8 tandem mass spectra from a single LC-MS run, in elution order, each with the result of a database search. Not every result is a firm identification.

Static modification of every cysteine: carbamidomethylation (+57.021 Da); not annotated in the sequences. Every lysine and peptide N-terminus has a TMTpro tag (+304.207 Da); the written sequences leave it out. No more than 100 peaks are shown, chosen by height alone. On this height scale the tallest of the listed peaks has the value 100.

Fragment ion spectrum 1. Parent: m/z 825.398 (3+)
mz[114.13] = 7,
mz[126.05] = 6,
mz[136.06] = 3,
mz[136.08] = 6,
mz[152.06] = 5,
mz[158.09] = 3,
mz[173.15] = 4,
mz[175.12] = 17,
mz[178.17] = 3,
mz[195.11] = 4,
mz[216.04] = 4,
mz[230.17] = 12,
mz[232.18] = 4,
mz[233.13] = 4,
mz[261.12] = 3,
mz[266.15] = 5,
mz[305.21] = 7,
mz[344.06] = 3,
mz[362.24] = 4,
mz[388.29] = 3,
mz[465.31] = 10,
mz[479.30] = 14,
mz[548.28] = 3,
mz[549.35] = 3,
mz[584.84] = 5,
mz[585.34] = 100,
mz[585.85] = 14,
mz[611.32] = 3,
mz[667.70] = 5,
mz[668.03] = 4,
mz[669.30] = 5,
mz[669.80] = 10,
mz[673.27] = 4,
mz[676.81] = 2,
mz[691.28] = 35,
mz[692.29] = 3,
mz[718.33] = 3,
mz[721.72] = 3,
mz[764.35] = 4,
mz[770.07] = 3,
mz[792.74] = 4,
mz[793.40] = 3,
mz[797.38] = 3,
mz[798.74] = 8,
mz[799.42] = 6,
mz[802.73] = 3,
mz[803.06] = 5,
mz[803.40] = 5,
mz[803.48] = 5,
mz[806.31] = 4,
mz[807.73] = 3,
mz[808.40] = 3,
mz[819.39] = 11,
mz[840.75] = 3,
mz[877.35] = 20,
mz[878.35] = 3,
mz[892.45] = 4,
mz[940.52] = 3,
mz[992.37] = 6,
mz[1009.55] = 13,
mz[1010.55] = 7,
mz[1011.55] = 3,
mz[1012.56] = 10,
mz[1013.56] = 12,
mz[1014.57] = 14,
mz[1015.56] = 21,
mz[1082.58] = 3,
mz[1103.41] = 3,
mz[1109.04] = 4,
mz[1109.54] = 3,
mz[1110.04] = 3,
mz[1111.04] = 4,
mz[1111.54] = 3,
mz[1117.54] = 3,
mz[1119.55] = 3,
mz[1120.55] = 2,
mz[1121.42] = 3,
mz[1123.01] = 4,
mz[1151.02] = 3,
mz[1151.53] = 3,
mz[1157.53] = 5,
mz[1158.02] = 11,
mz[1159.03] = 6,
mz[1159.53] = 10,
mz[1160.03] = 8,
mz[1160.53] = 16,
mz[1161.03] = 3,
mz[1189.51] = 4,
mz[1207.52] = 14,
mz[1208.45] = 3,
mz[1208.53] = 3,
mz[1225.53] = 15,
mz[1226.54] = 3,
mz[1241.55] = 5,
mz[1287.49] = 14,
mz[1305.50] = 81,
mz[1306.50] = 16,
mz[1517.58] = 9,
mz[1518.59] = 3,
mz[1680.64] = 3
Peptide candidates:
1) GKYPDPSEDADSSY[+79.9663]VR: 0.99
Chemical formula: C92[13C]14H163N22[15N]4O39P | Bonds covered: 11 of 15
Fragment matches: 136.08 (imm(Y)), 158.09 (y1-NH3), 175.12 (y1), 216.04 (imm(Y(ph))), 233.13 (internal-YP-CO), 261.12 (internal-YP), 305.21 (cleaved tag), 362.24 (b1), 479.30 (b3^2+), 585.34 (b5^2+), 585.85 (b5^2+ isotope), 673.27 (y5-H2O), 691.28 (y5), 692.29 (y5 isotope), 792.74 (prec-H3PO4^3+), 799.42 (b9^2+), 806.31 (y6), 819.39 (prec-H2O^3+), 877.35 (y7), 878.35 (y7 isotope), 892.45 (b11^2+), 992.37 (y8), 1103.41 (y9-H2O), 1121.42 (y9), 1208.45 (y10), 1287.49 (y11-H2O), 1305.50 (y11), 1306.50 (y11 isotope), 1517.58 (y13), 1518.59 (y13 isotope), 1680.64 (y14)

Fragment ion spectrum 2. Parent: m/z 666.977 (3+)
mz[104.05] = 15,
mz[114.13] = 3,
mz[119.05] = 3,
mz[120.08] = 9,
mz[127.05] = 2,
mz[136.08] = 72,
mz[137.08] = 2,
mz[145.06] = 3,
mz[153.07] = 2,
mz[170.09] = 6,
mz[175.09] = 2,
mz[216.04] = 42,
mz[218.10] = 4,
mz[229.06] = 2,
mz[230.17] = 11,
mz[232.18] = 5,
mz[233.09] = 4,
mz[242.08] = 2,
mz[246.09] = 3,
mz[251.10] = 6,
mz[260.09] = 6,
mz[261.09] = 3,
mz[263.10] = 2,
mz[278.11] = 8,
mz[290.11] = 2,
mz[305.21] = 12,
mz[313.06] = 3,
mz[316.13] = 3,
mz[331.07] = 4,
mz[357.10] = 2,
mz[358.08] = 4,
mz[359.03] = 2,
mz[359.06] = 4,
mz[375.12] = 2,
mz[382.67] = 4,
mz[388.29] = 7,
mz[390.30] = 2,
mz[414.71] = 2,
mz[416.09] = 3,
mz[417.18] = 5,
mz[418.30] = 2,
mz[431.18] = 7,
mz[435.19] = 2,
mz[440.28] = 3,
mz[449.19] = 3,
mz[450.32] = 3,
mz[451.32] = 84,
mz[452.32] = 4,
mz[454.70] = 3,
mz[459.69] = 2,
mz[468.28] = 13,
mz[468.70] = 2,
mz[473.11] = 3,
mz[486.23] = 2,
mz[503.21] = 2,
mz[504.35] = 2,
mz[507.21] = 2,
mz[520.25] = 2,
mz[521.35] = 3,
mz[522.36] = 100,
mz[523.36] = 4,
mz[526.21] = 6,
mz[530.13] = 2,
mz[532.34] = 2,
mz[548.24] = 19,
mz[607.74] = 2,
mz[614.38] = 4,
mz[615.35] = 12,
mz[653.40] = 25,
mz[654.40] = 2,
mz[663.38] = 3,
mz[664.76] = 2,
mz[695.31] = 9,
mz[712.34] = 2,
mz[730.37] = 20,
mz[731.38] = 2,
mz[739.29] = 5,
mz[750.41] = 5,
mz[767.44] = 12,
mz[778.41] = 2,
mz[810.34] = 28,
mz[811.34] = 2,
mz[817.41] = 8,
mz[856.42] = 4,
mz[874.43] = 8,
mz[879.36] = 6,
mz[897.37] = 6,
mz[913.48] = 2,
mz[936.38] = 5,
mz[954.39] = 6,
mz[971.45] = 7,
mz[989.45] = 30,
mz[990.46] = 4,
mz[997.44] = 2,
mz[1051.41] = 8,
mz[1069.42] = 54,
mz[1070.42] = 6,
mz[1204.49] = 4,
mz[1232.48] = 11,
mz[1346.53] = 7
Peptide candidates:
1) Y[+79.9663]FDSGDYNMAK: 0.99
Chemical formula: C74[13C]14H130N15[15N]4O29PS | Bonds covered: 10 of 10
Fragment matches: 104.05 (imm(M)), 120.08 (imm(F)), 127.05 (internal-SG-H2O), 136.08 (imm(Y)), 137.08 (imm(Y) isotope), 145.06 (internal-SG), 216.04 (imm(Y(ph))), 218.10 (internal-NM-CO), 242.08 (internal-DSG-H2O), 246.09 (internal-NM), 260.09 (internal-DSG), 263.10 (internal-FD), 278.11 (internal-YN), 305.21 (cleaved tag), 375.12 (internal-DSGD), 451.32 (y1), 452.32 (y1 isotope), 504.35 (y2-H2O), 520.25 (a1), 522.36 (y2), 523.36 (y2 isotope), 548.24 (b1), 653.40 (y3), 654.40 (y3 isotope), 695.31 (b2), 750.41 (y4-NH3), 767.44 (y4), 810.34 (b3), 811.34 (b3 isotope), 879.36 (b4-H2O), 897.37 (b4), 913.48 (y5-NH3), 936.38 (b5-H2O), 954.39 (b5), 1051.41 (b6-H2O), 1069.42 (b6), 1070.42 (b6 isotope), 1204.49 (a7), 1232.48 (b7), 1346.53 (b8)

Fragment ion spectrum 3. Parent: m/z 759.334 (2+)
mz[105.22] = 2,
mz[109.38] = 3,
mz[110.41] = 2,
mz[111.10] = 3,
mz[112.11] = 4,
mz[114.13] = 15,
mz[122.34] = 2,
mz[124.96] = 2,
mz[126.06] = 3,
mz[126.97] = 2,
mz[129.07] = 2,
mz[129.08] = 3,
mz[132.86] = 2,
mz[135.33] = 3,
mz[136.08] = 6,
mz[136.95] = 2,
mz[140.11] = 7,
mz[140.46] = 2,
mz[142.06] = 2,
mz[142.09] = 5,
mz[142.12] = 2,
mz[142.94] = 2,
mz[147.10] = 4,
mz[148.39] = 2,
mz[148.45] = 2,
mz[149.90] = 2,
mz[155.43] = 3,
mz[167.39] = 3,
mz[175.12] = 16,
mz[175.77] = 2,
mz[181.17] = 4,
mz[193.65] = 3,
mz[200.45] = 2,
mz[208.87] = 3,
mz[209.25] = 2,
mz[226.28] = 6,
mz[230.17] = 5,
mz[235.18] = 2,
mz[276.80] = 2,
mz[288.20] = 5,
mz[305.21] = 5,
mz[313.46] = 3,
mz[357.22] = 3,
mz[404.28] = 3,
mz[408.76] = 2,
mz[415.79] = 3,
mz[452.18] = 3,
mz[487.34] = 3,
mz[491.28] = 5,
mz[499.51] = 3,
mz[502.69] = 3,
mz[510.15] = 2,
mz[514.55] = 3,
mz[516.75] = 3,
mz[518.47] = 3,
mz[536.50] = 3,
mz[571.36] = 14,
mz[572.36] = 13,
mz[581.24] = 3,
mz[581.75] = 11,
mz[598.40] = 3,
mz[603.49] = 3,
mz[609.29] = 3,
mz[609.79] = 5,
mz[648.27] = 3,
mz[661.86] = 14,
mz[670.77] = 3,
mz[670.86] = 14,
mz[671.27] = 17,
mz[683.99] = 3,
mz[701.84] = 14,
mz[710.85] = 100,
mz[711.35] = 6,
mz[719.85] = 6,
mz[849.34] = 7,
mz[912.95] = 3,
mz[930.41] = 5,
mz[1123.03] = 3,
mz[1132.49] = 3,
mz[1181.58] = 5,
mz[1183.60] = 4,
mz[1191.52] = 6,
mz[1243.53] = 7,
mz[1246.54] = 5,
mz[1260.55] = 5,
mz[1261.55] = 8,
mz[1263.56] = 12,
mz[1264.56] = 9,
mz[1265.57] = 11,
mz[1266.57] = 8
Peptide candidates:
1) ADY[+79.9663]DTLS[+79.9663]LR: 0.75
2) ADY[+79.9663]DT[+79.9663]LSLR: 0.15
Fragment matches for the first candidate: 136.08 (imm(Y)), 175.12 (y1), 288.20 (y2), 305.21 (cleaved tag), 357.22 (y3-H3PO4), 491.28 (b2), 571.36 (y5-H3PO4), 849.34 (b4), 1132.49 (b7-H3PO4)

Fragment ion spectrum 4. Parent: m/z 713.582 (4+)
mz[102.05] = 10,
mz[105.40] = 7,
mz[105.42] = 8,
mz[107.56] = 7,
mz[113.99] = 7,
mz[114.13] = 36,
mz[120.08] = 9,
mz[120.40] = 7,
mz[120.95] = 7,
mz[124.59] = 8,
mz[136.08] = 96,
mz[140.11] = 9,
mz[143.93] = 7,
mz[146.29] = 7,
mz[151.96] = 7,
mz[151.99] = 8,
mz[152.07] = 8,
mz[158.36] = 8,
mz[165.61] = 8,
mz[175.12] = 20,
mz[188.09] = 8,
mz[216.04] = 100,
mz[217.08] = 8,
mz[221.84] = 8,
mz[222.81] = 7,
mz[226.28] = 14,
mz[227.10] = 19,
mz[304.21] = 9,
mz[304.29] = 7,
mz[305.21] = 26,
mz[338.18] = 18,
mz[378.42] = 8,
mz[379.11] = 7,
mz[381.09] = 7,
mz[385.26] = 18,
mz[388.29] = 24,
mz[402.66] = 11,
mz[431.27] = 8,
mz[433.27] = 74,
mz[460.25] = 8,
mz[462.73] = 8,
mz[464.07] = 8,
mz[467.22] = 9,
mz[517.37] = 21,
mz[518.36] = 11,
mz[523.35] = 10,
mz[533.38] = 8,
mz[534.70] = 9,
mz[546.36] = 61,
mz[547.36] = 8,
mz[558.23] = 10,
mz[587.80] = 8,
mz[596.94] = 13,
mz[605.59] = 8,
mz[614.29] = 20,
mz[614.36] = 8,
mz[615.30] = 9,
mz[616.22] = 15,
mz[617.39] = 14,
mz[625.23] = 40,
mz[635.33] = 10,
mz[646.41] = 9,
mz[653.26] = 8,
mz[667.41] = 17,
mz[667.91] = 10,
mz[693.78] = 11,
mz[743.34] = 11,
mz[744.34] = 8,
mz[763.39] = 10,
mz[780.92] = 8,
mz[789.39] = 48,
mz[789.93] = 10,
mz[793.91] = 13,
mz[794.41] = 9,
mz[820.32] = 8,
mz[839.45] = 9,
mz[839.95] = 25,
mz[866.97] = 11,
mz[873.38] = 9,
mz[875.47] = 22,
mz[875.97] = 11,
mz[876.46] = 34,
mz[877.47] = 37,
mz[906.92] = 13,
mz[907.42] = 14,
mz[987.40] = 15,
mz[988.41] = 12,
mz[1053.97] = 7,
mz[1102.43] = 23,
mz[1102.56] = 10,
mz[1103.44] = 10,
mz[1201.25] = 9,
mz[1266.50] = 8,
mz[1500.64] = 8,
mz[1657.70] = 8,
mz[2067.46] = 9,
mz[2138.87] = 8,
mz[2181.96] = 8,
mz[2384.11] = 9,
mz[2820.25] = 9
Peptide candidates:
1) QIY[+79.9663]YSDKYDDEEFEYR: 0.98
Chemical formula: C114[13C]14H182N23[15N]4O44P | Bonds covered: 12 of 15
Fragment matches: 102.05 (imm(E)), 120.08 (imm(F)), 136.08 (imm(Y)), 175.12 (y1), 216.04 (imm(Y(ph))), 305.21 (cleaved tag), 338.18 (y2), 433.27 (b1), 467.22 (y3), 518.36 (a2), 546.36 (b2), 547.36 (b2 isotope), 614.29 (y4), 615.30 (y4 isotope), 743.34 (y5), 744.34 (y5 isotope), 789.39 (b3), 793.91 (b7^2+), 794.41 (b7^2+ isotope), 906.92 (y11^2+), 907.42 (y11^2+ isotope), 987.40 (y7), 988.41 (y7 isotope), 1102.43 (y8), 1103.44 (y8 isotope)

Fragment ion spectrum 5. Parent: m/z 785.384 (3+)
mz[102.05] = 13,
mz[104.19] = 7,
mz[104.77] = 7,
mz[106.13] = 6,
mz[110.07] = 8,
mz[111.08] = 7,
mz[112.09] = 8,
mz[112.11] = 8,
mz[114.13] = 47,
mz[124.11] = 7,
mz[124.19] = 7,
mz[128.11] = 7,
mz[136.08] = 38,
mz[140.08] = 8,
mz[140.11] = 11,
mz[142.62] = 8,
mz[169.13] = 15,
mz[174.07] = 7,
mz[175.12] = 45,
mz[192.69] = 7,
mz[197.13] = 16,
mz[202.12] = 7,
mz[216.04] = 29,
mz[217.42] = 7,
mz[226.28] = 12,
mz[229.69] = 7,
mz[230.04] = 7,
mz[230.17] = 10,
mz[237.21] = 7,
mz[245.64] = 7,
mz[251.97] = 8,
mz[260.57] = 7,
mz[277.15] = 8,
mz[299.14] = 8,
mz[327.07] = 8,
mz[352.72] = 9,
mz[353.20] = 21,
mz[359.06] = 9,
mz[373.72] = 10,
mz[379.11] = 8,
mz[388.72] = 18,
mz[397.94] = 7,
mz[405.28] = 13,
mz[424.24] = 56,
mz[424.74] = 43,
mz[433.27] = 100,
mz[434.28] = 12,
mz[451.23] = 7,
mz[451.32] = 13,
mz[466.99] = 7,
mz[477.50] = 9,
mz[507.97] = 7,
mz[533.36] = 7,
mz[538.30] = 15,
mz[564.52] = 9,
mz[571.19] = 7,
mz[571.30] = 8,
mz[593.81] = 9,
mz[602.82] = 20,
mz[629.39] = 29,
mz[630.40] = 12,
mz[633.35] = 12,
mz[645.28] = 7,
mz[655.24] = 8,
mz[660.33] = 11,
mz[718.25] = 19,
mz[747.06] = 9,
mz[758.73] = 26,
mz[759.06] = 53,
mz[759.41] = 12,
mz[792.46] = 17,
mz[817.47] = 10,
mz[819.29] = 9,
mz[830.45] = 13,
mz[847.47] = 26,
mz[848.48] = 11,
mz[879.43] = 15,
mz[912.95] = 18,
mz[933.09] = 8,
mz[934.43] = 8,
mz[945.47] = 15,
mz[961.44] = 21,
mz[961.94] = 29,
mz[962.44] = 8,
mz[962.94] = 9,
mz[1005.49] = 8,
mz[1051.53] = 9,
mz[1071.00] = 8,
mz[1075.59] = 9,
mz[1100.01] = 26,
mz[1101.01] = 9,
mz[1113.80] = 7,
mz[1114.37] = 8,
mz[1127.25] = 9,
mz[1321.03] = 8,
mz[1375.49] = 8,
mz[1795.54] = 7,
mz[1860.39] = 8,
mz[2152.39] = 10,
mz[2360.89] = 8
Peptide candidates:
1) QPVYY[+79.9663]DELDAASSSLRR: 0.98
Chemical formula: C93[13C]7H158N25[15N]2O36P | Bonds covered: 10 of 16
Fragment matches: 102.05 (imm(E)), 112.09 (imm(R-NH3)), 136.08 (imm(Y)), 175.12 (y1), 216.04 (imm(Y(ph))), 353.20 (y6^2+), 388.72 (y7^2+), 405.28 (a1), 424.24 (y8^2+), 424.74 (y8^2+ isotope), 433.27 (b1), 434.28 (b1 isotope), 538.30 (y10^2+), 593.81 (y11-H2O^2+), 602.82 (y11^2+), 629.39 (b3), 630.40 (b3 isotope), 660.33 (y12^2+), 718.25 (internal-PVYY[+79.9663]D), 759.41 (y7-NH3), 792.46 (b4), 830.45 (y8-NH3), 847.47 (y8), 848.48 (y8 isotope), 945.47 (y9-NH3), 961.44 (y16^2+), 961.94 (y16^2+ isotope), 962.44 (y16^2+ 2nd isotope), 962.94 (y16^2+ 3rd isotope), 1075.59 (y10)

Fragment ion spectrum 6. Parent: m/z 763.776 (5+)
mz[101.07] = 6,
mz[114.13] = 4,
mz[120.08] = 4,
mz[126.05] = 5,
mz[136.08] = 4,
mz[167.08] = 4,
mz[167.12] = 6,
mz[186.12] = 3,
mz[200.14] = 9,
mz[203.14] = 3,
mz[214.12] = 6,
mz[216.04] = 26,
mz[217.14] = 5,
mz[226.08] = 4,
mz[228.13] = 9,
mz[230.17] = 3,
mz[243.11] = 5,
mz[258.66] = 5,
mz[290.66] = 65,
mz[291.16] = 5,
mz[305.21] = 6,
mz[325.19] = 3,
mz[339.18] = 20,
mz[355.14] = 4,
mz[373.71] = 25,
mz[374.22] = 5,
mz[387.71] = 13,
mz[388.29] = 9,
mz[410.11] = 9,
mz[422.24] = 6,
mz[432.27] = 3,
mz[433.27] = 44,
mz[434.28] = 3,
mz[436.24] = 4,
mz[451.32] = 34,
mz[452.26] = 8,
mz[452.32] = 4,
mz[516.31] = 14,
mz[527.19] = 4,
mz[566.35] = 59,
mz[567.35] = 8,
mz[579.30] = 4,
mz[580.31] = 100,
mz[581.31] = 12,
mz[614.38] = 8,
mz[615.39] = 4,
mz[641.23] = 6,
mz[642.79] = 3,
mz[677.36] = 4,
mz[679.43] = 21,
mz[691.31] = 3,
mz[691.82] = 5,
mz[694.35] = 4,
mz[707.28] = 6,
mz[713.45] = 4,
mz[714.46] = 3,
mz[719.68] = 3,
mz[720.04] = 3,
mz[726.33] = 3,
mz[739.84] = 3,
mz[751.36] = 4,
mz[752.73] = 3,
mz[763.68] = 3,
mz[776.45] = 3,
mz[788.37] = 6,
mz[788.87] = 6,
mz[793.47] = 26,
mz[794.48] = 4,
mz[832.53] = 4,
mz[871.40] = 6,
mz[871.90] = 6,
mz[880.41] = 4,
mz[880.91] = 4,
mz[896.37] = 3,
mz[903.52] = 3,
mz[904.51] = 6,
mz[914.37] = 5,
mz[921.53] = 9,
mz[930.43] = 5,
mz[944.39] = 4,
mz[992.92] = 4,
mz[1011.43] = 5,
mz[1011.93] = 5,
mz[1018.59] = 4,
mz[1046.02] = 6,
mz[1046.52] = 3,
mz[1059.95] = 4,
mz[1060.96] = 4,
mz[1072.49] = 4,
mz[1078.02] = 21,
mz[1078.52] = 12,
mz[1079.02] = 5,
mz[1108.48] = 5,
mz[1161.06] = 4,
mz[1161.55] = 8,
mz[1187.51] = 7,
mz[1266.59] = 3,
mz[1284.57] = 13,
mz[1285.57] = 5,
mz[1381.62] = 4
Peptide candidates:
1) QM[+15.9949]PPPPPCPGRELFDDPSY[+79.9663]VNVQNLDK: 0.85
2) other: 0.15
Chemical formula: C153[13C]14H259N38[15N]4O53PS2 | Bonds covered: 9 of 26
Fragment matches: 101.07 (imm(Q)), 120.08 (imm(F)), 136.08 (imm(Y)), 186.12 (internal-VN-CO), 200.14 (internal-VQ-CO), 214.12 (internal-VN), 216.04 (imm(Y(ph))), 228.13 (internal-VQ), 243.11 (internal-QN), 305.21 (cleaved tag), 355.14 (internal-PPC), 433.27 (b1), 434.28 (b1 isotope), 451.32 (y1), 452.26 (y5-H2O^2+), 452.32 (y1 isotope), 516.31 (b2-CH4SO), 527.19 (internal-PSY[+79.9663]V), 566.35 (y2), 567.35 (y2 isotope), 580.31 (b2), 581.31 (b2 isotope), 641.23 (internal-PSY[+79.9663]VN), 677.36 (b3), 679.43 (y3), 776.45 (y4-NH3), 793.47 (y4), 794.48 (y4 isotope), 903.52 (y5-H2O), 904.51 (y5-NH3), 921.53 (y5), 1078.02 (b16^2+), 1078.52 (b16^2+ isotope), 1079.02 (b16^2+ 2nd isotope), 1161.06 (b18-H2O^2+), 1161.55 (b18-NH3^2+)

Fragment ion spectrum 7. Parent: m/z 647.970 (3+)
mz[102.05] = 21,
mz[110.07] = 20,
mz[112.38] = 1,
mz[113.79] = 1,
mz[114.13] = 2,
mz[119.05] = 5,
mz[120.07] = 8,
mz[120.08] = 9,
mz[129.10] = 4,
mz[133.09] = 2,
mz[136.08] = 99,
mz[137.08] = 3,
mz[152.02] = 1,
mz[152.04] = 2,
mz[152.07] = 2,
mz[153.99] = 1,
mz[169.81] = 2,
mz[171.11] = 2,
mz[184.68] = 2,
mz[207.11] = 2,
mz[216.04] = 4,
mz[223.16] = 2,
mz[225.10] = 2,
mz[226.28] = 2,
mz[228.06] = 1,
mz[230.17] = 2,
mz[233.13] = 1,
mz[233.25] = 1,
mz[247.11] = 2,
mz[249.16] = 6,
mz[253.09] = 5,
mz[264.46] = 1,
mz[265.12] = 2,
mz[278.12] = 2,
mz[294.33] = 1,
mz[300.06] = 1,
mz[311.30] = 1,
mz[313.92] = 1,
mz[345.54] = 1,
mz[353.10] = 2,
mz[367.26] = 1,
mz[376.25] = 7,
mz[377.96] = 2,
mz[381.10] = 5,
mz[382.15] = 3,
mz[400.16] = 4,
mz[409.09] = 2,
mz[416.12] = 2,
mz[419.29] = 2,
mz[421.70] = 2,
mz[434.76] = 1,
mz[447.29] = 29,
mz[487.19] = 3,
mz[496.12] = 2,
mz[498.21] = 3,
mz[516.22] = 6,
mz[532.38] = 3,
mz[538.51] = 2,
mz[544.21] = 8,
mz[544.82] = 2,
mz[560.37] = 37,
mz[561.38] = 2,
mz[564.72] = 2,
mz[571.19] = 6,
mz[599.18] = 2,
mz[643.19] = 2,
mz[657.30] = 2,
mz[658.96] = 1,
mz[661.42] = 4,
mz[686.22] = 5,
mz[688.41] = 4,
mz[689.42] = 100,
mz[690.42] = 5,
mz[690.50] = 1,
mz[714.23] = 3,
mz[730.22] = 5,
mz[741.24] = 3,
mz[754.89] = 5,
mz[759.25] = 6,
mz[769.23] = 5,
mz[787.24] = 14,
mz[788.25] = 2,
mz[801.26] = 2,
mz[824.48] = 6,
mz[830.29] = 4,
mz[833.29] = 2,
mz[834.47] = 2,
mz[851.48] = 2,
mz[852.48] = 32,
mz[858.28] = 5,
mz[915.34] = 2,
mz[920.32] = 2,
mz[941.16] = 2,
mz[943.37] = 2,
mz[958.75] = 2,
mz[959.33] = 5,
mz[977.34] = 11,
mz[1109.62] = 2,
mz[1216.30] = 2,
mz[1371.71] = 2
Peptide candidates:
1) AALEYLGSFDHY[+79.9663]AT: 0.99
Chemical formula: C80[13C]7H126N17[15N]2O29P | Bonds covered: 12 of 13
Fragment matches: 102.05 (y1-H2O), 110.07 (imm(H)), 120.07 (y1), 120.08 (imm(F)), 136.08 (imm(Y)), 137.08 (imm(Y) isotope), 171.11 (internal-LG), 216.04 (imm(Y(ph))), 225.10 (internal-DH-CO), 253.09 (internal-DH), 353.10 (internal-HY[+79.9663]-CO), 376.25 (b1), 381.10 (internal-HY[+79.9663]), 400.16 (internal-FDH), 416.12 (y3-H2O), 419.29 (a2), 447.29 (b2), 487.19 (internal-SFDH), 496.12 (internal-DHY[+79.9663]), 532.38 (a3), 560.37 (b3), 561.38 (b3 isotope), 571.19 (y4), 643.19 (internal-FDHY[+79.9663]), 661.42 (a4), 686.22 (y5), 689.42 (b4), 690.42 (b4 isotope), 754.89 (b11^2+), 824.48 (a5), 833.29 (y6), 834.47 (b5-H2O), 852.48 (b5), 920.32 (y7), 959.33 (y8-H2O), 977.34 (y8), 1109.62 (b8), 1371.71 (b10)

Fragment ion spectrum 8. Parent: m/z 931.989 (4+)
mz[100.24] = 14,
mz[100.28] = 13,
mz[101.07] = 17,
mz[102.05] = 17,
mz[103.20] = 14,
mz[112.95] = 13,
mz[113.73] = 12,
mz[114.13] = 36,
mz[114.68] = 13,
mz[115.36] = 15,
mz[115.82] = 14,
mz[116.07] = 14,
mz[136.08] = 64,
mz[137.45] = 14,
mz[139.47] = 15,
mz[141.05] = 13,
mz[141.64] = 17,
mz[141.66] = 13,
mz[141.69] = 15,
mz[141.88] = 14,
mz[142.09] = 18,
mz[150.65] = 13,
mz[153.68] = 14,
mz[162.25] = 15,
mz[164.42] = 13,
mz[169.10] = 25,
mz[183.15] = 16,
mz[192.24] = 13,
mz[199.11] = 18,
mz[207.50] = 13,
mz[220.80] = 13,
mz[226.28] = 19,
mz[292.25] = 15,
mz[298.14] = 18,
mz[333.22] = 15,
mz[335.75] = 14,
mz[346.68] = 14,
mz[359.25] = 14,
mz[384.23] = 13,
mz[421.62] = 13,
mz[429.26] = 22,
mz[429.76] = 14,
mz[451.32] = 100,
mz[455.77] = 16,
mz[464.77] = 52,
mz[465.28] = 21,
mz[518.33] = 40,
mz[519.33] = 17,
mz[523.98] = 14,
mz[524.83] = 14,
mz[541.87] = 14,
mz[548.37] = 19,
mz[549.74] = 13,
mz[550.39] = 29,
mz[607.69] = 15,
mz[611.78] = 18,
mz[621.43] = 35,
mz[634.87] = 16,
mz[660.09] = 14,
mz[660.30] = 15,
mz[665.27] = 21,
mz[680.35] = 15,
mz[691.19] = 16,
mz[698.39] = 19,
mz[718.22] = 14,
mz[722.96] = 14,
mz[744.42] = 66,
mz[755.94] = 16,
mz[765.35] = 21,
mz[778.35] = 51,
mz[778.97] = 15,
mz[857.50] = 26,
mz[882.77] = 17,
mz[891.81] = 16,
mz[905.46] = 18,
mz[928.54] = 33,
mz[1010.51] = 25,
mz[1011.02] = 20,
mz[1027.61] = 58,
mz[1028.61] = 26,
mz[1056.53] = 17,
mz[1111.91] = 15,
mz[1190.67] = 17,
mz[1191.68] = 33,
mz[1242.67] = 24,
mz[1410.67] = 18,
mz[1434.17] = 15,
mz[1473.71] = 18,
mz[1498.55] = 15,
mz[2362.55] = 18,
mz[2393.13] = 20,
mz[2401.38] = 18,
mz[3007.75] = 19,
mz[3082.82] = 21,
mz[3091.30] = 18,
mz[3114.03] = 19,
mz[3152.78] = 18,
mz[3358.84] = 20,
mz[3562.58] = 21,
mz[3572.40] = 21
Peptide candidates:
1) NVPEIAVYPAFEAPPQY[+79.9663]VLPTYEMAVK: 0.80
2) NVPEIAVYPAFEAPPQYVLPTY[+79.9663]EMAVK: 0.05
Fragment matches for the first candidate: 101.07 (imm(Q)), 102.05 (imm(E)), 136.08 (imm(Y)), 298.14 (internal-EAP), 451.32 (y1), 518.33 (b2), 519.33 (b2 isotope), 550.39 (y2), 621.43 (y3), 665.27 (internal-PPQY[+79.9663]V), 744.42 (b4), 778.35 (internal-PPQY[+79.9663]VL), 857.50 (b5), 928.54 (b6), 1010.51 (y14^2+), 1011.02 (y14^2+ isotope), 1027.61 (b7), 1028.61 (b7 isotope), 1190.67 (b8), 1242.67 (y8)

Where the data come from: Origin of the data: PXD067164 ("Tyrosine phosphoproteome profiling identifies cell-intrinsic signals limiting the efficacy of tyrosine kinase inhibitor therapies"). Sample: Homo sapiens. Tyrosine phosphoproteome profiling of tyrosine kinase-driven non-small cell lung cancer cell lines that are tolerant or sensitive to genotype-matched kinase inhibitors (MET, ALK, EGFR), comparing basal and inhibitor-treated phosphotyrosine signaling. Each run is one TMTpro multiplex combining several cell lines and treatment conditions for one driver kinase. Recorded for this sample: material: cultured cancer cells; medium: RPMI-1640 with 10% FBS; extract: phosphotyrosine peptide immunoprecipitation then Fe-NTA enrichment. Proteins were subjected to digestion with trypsin. The instrument was Orbitrap Exploris 480, and the fragmentation method was HCD.